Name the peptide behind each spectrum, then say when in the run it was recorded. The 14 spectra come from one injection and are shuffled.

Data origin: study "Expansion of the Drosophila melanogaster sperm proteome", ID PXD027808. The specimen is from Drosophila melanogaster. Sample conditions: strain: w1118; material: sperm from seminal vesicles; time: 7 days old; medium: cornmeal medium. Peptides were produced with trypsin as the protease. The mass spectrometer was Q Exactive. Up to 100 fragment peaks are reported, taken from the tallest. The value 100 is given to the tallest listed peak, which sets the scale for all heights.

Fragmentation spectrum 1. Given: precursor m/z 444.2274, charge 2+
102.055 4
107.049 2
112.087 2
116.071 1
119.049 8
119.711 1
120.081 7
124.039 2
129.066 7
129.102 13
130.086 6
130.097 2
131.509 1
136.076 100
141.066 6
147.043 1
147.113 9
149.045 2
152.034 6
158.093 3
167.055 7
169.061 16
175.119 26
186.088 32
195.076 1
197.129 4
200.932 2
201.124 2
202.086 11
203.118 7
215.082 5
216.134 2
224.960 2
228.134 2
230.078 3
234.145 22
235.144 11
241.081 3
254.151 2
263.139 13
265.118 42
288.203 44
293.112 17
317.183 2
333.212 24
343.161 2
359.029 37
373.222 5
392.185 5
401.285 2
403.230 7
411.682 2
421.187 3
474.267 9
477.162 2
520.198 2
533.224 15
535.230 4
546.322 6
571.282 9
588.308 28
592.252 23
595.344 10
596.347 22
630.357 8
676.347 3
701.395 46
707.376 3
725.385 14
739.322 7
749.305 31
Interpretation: YEYVVSK [strong]
Annotation:
mz,ion
102.055,imm E
129.102,y1-H2O
130.086,y1-NH3
136.076,imm Y
147.113,y1
216.134,y2-H2O
234.145,y2
265.118,a2
293.112,b2
333.212,y3
595.344,y5
Eluted at 38.1 min

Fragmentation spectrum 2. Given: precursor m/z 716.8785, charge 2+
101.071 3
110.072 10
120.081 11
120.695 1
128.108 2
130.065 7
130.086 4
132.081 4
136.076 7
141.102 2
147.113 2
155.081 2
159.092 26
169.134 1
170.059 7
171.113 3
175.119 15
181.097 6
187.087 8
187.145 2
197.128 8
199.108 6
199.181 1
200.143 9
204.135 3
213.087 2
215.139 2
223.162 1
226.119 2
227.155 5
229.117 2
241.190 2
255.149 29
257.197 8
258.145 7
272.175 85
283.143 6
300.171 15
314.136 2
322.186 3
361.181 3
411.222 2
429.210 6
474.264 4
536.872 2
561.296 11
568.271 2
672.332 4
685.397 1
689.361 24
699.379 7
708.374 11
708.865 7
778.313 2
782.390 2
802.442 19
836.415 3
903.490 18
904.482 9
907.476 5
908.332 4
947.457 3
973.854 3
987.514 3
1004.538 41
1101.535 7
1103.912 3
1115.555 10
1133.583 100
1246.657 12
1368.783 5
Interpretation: WIETTIQSLGER [very strong]
Annotation:
mz,ion
101.071,imm Q
159.092,imm W
171.113,LG internal
175.119,y1
187.145,TI-CO internal
197.128,TI-H2O internal
215.139,TI internal
258.145,SLG internal
272.175,a2
300.171,b2
361.181,y3
429.210,b3
474.264,y4
561.296,y5
672.332,y6-NH3
689.361,y6
708.374,prec-NH3^2+
802.442,y7
903.490,y8
987.514,y9-NH3
1004.538,y9
1115.555,y10-H2O
1133.583,y10
1246.657,y11
Eluted at 67.7 min

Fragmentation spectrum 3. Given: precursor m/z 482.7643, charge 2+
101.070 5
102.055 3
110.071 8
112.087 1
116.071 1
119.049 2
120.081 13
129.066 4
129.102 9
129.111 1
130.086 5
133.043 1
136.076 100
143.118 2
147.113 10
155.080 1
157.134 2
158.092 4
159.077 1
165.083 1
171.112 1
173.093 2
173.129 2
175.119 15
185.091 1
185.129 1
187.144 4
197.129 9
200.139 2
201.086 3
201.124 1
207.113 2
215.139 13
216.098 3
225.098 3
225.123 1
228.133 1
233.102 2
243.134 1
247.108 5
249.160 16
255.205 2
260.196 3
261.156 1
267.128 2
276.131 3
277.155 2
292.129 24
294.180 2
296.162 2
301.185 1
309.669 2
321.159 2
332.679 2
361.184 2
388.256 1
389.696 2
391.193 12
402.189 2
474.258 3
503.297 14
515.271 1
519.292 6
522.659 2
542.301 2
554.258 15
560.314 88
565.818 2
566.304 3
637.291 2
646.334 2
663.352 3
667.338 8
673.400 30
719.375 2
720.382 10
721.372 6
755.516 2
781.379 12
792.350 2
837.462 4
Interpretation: GAYIGGTLGR [very strong]
Annotation:
mz,ion
101.070,a2
112.087,imm R-NH3
129.066,b2
136.076,imm Y
143.118,IG-CO internal
158.092,y1-NH3
159.077,GT internal
171.112,IG internal
175.119,y1
187.144,TL-CO internal
197.129,TL-H2O internal
215.139,TL internal
216.098,GGT internal
228.133,IGG internal
249.160,YI-CO internal
277.155,YI internal
292.129,b3
474.258,prec-NH3^2+
503.297,y5
542.301,y6-H2O
560.314,y6
673.400,y7
Eluted at 46.1 min

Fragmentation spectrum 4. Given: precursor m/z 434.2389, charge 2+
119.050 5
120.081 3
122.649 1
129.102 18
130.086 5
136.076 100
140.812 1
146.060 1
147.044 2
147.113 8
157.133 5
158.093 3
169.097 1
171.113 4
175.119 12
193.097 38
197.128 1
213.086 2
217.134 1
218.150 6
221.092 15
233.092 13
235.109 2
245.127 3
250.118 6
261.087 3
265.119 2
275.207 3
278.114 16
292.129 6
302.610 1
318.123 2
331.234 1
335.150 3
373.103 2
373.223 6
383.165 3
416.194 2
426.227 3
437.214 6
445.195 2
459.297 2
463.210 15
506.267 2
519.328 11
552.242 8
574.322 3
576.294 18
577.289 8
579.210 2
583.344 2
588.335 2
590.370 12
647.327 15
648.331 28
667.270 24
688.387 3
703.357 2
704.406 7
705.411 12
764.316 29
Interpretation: YNAPFKK [very strong]
Annotation:
mz,ion
120.081,imm F
129.102,y1-H2O
130.086,y1-NH3
136.076,imm Y
147.113,y1
250.118,a2
261.087,b2-NH3
275.207,y2
278.114,b2
373.223,PFK internal
519.328,y4
590.370,y5
703.357,b6-H2O
704.406,y6
Apparently also in the isolation window: GYAIQC(cam)R/2 at m/z 434.21, with y1 175.119, b2 221.092, b3 292.129, y2 335.150, y3 463.210, y4 576.294, y5 647.327
Eluted at 33.8 min

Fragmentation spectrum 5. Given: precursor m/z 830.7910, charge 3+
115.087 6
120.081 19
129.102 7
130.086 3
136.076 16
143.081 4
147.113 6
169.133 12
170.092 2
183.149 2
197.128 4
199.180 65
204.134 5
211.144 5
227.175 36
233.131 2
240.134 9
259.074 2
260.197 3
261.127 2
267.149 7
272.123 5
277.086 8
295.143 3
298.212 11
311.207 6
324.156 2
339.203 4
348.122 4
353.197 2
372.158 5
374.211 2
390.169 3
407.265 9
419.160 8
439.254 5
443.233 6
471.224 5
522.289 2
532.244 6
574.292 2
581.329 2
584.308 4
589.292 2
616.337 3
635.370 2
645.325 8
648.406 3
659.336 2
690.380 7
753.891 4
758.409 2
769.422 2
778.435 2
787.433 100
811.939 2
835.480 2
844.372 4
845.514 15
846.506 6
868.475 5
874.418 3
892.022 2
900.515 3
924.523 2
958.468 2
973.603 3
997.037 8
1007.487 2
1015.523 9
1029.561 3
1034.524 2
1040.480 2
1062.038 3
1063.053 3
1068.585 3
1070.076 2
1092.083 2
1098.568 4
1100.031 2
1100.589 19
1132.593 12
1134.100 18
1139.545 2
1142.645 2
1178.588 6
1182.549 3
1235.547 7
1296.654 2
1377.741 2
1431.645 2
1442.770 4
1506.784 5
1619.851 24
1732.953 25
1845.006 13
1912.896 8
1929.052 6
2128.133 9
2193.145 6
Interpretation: LIAAEM(ox)ILIEEQM(ox)KPLLDFIK [very strong]
Annotation:
mz,ion
120.081,imm F
129.102,y1-H2O
130.086,y1-NH3
147.113,y1
199.180,a2
204.134,y3^2+
227.175,b2
260.197,y2
272.123,AAE internal
298.212,b3
348.122,AEM(ox) internal
372.158,EM(ox)I-H2O internal
374.211,M(ox)IL internal
390.169,EM(ox)I internal
407.265,y3
419.160,AAEM(ox) internal
439.254,PLLD internal
522.289,y4
581.329,b6-CH4SO
616.337,y10-NH3^2+
635.370,y5
645.325,b6
753.891,y12^2+
758.409,b7
845.514,y7
973.603,y8
997.037,y16^2+
1100.589,y19-CH4SO^2+
1132.593,y19^2+
1377.741,y11
1506.784,y12
1619.851,y13
1732.953,y14
2193.145,y18
Eluted at 89.6 min

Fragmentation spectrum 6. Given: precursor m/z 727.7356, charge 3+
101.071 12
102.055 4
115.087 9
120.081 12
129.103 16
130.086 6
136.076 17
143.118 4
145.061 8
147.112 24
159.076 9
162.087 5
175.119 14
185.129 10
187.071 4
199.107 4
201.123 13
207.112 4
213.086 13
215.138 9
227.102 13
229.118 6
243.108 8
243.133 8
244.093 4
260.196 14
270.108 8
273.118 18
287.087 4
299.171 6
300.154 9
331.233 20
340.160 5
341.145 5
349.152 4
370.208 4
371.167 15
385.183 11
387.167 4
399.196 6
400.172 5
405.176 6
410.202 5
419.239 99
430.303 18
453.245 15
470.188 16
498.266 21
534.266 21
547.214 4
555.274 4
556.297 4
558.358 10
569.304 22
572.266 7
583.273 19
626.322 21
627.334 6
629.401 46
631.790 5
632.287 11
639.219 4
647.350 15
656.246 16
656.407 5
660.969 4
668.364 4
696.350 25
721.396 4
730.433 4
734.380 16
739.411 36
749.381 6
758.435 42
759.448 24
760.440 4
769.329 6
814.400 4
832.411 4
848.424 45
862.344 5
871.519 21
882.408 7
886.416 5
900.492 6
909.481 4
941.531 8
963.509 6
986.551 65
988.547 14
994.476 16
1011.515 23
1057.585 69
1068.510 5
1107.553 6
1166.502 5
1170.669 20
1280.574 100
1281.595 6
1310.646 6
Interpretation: AAGGQIAGISGQLADLEAQVALK [very strong]
Annotation:
mz,ion
101.071,imm Q
102.055,imm E
115.087,a2
129.103,y1-H2O
130.086,y1-NH3
147.112,y1
243.108,GGQ internal
260.196,y2
273.118,SGQ internal
299.171,GQI internal
300.154,LAD internal
331.233,y3
370.208,GQIA internal
385.183,b5
430.303,y4
498.266,b6
558.358,y5
569.304,b7
626.322,b8
629.401,y6
721.396,b9-H2O
739.411,b9
758.435,y7
871.519,y8
986.551,y9
994.476,b12-NH3
1011.515,b12
1057.585,y10
1170.669,y11
1310.646,b15
Eluted at 87.3 min

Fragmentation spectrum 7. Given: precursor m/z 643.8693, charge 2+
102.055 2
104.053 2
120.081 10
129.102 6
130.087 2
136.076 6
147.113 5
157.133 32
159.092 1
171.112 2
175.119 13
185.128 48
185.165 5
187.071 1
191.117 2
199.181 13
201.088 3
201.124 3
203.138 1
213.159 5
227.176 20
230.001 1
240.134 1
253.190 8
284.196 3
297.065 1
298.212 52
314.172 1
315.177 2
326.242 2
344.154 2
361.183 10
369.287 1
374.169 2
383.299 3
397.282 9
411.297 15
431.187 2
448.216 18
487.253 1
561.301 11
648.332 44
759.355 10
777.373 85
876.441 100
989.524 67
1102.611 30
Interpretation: AIILVESLSGER [very strong]
Annotation:
mz,ion
102.055,imm E
157.133,a2
175.119,y1
185.128,b2
185.165,LV-CO internal
187.071,GE internal
199.181,II-CO internal
201.124,SL internal
213.159,LV internal
227.176,II internal
298.212,b3
326.242,ILV internal
344.154,y3-NH3
361.183,y3
383.299,a4
411.297,b4
431.187,y4-NH3
448.216,y4
561.301,y5
648.332,y6
777.373,y7
876.441,y8
989.524,y9
1102.611,y10
Eluted at 69.1 min

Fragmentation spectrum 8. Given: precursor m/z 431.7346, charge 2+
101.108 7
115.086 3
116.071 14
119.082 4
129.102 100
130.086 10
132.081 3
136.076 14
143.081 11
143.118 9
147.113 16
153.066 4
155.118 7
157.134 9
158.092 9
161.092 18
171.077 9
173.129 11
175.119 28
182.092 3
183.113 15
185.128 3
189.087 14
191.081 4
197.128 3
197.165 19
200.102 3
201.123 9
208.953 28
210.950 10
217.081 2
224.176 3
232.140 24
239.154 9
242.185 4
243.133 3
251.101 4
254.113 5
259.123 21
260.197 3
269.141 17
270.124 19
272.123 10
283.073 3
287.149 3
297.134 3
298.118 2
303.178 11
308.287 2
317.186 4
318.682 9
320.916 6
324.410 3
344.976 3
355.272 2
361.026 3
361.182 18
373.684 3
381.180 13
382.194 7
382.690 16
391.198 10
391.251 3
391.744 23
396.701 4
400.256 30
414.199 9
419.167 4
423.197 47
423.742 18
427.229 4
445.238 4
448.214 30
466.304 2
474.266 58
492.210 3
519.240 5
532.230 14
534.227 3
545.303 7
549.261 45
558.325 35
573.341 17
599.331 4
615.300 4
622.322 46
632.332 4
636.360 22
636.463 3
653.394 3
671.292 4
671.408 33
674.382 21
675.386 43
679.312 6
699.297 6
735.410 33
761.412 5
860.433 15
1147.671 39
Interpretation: TSTVIEGR [very strong]
Annotation:
mz,ion
158.092,y1-NH3
161.092,a2
171.077,b2-H2O
175.119,y1
189.087,b2
232.140,y2
272.123,b3-H2O
361.182,y3
474.266,y4
674.382,y6
761.412,y7
Eluted at 28.1 min

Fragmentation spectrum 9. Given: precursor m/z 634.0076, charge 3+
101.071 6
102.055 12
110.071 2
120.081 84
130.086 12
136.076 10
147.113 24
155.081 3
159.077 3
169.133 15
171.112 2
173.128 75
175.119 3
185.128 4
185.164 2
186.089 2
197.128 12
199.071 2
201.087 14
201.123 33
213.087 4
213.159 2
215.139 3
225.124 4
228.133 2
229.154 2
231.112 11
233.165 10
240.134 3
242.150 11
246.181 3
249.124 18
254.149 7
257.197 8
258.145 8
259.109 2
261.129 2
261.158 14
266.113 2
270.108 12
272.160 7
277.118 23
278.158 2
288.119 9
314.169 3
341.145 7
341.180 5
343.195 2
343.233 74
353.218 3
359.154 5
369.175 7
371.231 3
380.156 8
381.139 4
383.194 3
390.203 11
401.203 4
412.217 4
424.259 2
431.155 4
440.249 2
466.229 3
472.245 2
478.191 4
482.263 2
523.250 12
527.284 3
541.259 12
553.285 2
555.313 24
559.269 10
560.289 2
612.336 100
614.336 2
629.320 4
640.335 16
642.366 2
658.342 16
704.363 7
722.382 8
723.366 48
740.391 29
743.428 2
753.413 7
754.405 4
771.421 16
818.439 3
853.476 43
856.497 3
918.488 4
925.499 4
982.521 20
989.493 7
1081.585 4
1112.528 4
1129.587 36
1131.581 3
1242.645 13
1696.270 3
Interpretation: SLAESAVLFELQGPDPVK [very strong]
Annotation:
mz,ion
101.071,imm Q
102.055,imm E
120.081,imm F
130.086,y1-NH3
147.113,y1
155.081,GP internal
159.077,SA internal
169.133,PV-CO internal
171.112,AV internal
173.128,a2
185.128,LA internal
185.164,VL-CO internal
186.089,QG internal
197.128,PV internal
201.087,AE internal
201.123,b2
213.087,PD internal
213.159,VL internal
229.154,y2-NH3
233.165,LF-CO internal
240.134,SAV-H2O internal
242.150,LQ internal
246.181,y2
249.124,FE-CO internal
254.149,b3-H2O
258.145,SAV internal
259.109,FE-H2O internal
261.158,LF internal
270.108,GPD internal
272.160,b3
277.118,FE internal
278.158,y5^2+
288.119,AES internal
314.169,LAE internal
343.233,y3
359.154,AESA internal
371.231,SAVL internal
383.194,b4-H2O
390.203,LFE internal
401.203,b4
440.249,y4-H2O
541.259,b6-H2O
555.313,y5
559.269,b6
612.336,y6
640.335,b7-H2O
658.342,b7
722.382,y7-H2O
723.366,y7-NH3
740.391,y7
743.428,a8
753.413,b8-H2O
771.421,b8
853.476,y8
918.488,b9
982.521,y9
1129.587,y10
Eluted at 82.5 min

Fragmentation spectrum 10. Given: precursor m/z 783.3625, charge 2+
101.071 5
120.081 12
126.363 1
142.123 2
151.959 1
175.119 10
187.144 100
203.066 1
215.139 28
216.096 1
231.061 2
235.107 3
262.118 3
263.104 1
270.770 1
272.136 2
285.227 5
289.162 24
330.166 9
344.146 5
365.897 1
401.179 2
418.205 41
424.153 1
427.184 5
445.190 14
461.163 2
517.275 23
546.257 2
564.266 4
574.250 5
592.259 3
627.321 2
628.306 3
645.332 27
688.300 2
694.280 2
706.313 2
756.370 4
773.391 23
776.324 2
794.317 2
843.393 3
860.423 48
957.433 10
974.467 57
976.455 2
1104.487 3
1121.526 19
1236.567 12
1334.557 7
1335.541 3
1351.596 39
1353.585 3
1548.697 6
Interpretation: TLDDFNSQQVENR [very strong]
Annotation:
mz,ion
101.071,imm Q
120.081,imm F
175.119,y1
187.144,a2
203.066,DD-CO internal
215.139,b2
216.096,SQ internal
231.061,DD internal
235.107,DF-CO internal
262.118,FN internal
263.104,DF internal
272.136,y2-NH3
289.162,y2
330.166,b3
344.146,LDD internal
401.179,y3-NH3
418.205,y3
427.184,b4-H2O
445.190,b4
517.275,y4
564.266,a5
574.250,b5-H2O
592.259,b5
627.321,y5-H2O
628.306,y5-NH3
645.332,y5
688.300,b6-H2O
756.370,y6-NH3
773.391,y6
843.393,y7-NH3
860.423,y7
957.433,y8-NH3
974.467,y8
1121.526,y9
1236.567,y10
1334.557,y11-NH3
1351.596,y11
Eluted at 48.5 min

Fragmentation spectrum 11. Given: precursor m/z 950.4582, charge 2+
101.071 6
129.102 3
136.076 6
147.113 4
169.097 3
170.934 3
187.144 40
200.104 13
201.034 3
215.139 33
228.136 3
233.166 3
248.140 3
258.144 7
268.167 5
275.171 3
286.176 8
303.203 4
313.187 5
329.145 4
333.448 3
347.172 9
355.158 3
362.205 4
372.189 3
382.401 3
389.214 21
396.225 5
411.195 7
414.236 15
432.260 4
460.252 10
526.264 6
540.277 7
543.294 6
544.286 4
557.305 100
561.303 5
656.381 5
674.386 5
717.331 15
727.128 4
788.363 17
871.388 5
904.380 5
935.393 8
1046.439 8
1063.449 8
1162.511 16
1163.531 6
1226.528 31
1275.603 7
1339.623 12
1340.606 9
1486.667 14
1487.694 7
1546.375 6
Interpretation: TLAQFLYQM(ox)AC(cam)PANQK [very strong]
Annotation:
mz,ion
101.071,imm Q
129.102,y1-H2O
136.076,imm Y
147.113,y1
169.097,PA internal
187.144,a2
200.104,AQ internal
215.139,b2
258.144,y2-NH3
268.167,b3-H2O
275.171,y2
286.176,b3
313.187,LAQ internal
347.172,AQF internal
372.189,y3-NH3
389.214,y3
396.225,b4-H2O
411.195,PANQ internal
414.236,b4
460.252,y4
540.277,y5-NH3
543.294,b5-H2O
544.286,b5-NH3
557.305,y5
561.303,b5
656.381,b6-H2O
674.386,b6
717.331,y6
788.363,y7
935.393,y8
1046.439,y9-NH3
1063.449,y9
1226.528,y10
1339.623,y11
1486.667,y12
Eluted at 72.6 min

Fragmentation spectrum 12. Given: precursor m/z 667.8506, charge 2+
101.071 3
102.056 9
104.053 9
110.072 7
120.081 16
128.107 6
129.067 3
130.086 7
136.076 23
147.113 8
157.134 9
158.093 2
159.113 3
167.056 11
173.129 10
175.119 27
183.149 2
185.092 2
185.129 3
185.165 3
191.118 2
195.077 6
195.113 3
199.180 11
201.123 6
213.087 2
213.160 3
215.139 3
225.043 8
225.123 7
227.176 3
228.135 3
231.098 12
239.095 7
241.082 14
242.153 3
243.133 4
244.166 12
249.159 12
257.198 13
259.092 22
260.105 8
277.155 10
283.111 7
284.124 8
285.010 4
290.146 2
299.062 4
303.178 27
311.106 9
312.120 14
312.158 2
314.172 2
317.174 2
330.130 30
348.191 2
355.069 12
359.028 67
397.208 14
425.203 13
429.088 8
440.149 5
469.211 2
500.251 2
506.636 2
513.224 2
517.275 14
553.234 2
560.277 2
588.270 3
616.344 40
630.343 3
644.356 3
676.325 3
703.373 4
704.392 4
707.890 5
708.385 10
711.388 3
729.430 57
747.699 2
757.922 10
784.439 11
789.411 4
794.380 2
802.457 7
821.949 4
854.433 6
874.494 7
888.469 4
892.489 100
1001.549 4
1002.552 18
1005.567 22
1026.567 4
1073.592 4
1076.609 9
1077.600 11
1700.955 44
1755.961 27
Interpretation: EEAIYIVNIDR [very strong]
Annotation:
mz,ion
102.056,a1
136.076,imm Y
157.134,AI-CO internal
158.093,y1-NH3
175.119,y1
185.129,AI internal
185.165,IV-CO internal
213.160,IV internal
228.135,NI internal
231.098,a2
241.082,b2-H2O
249.159,IY-CO internal
259.092,b2
277.155,IY internal
290.146,y2
312.120,b3-H2O
314.172,EAI internal
330.130,b3
348.191,AIY internal
425.203,b4-H2O
500.251,y4-NH3
517.275,y4
588.270,b5-H2O
616.344,y5
729.430,y6
892.489,y7
1005.567,y8
1076.609,y9
Eluted at 67.2 min

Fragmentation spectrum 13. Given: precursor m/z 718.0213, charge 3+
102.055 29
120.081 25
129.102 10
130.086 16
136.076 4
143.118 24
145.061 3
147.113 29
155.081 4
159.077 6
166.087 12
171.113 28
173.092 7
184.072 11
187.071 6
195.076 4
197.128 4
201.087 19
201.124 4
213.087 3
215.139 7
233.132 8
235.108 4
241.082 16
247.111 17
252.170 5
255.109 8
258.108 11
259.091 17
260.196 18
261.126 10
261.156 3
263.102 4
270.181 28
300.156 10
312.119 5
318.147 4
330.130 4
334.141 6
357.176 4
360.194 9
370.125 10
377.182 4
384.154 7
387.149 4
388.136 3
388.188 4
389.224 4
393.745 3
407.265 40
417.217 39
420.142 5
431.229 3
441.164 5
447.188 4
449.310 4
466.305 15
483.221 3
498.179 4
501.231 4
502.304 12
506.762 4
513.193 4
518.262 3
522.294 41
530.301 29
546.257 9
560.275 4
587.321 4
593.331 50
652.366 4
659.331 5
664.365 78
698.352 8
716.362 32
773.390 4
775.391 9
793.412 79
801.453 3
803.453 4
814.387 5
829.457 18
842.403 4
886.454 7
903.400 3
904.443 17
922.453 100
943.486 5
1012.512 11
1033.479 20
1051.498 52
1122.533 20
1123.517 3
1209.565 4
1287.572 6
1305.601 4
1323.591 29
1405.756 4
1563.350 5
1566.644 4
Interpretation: GIVM(ox)IGEIGGSAEEEAADFLK [very strong]
Annotation:
mz,ion
102.055,imm E
120.081,imm F
129.102,y1-H2O
130.086,y1-NH3
143.118,a2
145.061,GS internal
147.113,y1
159.077,SA internal
171.113,b2
173.092,AE-CO internal
187.071,GE internal
201.087,AE internal
233.132,M(ox)I-CO internal
235.108,DF-CO internal
241.082,EE-H2O internal
247.111,VM(ox) internal
252.170,b3-H2O
258.108,AAD internal
259.091,EE internal
260.196,y2
261.126,M(ox)I internal
263.102,DF internal
270.181,b3
300.156,IGE internal
312.119,AEE-H2O internal
318.147,M(ox)IG internal
330.130,AEE internal
334.141,ADF internal
357.176,GEIG internal
360.194,IVM(ox) internal
370.125,EEE-H2O internal
387.149,EAAD internal
388.136,EEE internal
389.224,a4
407.265,y3
417.217,b4
447.188,M(ox)IGE internal
466.305,b5-CH4SO
502.304,a5
522.294,y4
530.301,b5
587.321,b6
593.331,y5
652.366,b7-CH4SO
664.365,y6
698.352,b7-H2O
716.362,b7
775.391,y7-H2O
793.412,y7
801.453,a8
829.457,b8
904.443,y8-H2O
922.453,y8
943.486,b10
1012.512,b11-H2O
1033.479,y9-H2O
1051.498,y9
1122.533,y10
1209.565,y11
1305.601,y13-H2O
1323.591,y13
Eluted at 88.3 min

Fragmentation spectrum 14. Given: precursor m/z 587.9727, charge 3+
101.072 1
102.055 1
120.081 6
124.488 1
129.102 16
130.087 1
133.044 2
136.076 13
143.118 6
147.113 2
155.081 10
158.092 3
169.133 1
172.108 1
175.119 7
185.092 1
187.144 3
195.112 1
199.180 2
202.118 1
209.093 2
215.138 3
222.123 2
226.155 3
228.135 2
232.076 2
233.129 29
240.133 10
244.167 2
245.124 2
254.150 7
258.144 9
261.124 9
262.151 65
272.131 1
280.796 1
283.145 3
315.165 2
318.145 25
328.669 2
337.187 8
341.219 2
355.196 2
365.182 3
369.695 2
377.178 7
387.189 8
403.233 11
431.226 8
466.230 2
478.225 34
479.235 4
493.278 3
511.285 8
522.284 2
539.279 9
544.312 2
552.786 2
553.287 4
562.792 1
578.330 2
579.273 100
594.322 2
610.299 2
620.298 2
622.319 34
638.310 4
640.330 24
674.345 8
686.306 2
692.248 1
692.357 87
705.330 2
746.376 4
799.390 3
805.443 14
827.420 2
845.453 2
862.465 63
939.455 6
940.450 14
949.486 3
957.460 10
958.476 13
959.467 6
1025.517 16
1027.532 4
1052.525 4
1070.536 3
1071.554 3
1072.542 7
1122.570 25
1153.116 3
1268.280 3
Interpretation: EKEPGVPYGILTTDSR [very strong]
Annotation:
mz,ion
102.055,a1
136.076,imm Y
155.081,PG internal
158.092,y1-NH3
175.119,y1
185.092,b3-H2O^2+
187.144,LT-CO internal
215.138,LT internal
233.129,PY-CO internal
240.133,b2-H2O
245.124,y2-NH3
254.150,PGV internal
258.144,b2
261.124,PY internal
262.151,y2
318.145,PYG internal
337.187,KEP-H2O internal
355.196,KEP internal
377.178,y3
387.189,b3
431.226,PYGI internal
466.230,b4-H2O
478.225,y4
479.235,b9^2+
544.312,PYGIL internal
552.786,y10-H2O^2+
553.287,y10-NH3^2+
579.273,y5
622.319,b6-H2O
640.330,b6
674.345,y6-H2O
692.357,y6
805.443,y7
862.465,y8
939.455,b9-H2O
940.450,b9-NH3
957.460,b9
1025.517,y9
1122.570,y10
Eluted at 60.2 min